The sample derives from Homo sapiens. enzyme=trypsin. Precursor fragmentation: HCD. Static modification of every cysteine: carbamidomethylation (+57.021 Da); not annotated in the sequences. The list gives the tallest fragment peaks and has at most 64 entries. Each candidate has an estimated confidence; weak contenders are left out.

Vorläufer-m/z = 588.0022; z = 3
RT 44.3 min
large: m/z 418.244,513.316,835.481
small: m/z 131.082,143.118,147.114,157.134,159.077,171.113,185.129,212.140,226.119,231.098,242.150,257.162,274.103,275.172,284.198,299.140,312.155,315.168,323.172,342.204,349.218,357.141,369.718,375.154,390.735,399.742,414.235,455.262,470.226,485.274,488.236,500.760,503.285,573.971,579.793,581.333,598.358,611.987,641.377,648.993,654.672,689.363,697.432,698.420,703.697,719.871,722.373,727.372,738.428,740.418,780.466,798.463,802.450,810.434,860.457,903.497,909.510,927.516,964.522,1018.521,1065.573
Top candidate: IAVSNIVTQ(+0.98)PPQPGAIR
Assignment confidence: very high
Lower-ranked matches: nothing close
Calculated monoisotopic mass: 1760.9785 Da
Precursor error: +3.6 ppm
Explained intensity: 63%
Backbone bonds with an ion: 10 of 16
Protein match: Trafficking protein particle complex subunit 8 (TRAPPC8, Q9Y2L5)
Protein's organism: Homo sapiens
Ions assigned:
internal-AV-28	143.118
a2	157.134
internal-AV	171.113
b2	185.129
internal-PQ	226.119
internal-TQ(+0.98)	231.098
internal-GAI	242.150
y5^2	257.162
b3	284.198
internal-SNI	315.168
internal-PPQ	323.172
y7^2	369.718
internal-VSNI	414.235
y8^2	418.244
b5	485.274
y5	513.316
b6-17	581.333
b6	598.358
y6	641.377
b7	697.432
y7	738.428
b8-18	780.466
y8	835.481
b9-18	909.510
b9	927.516
y9	964.522
y10	1065.573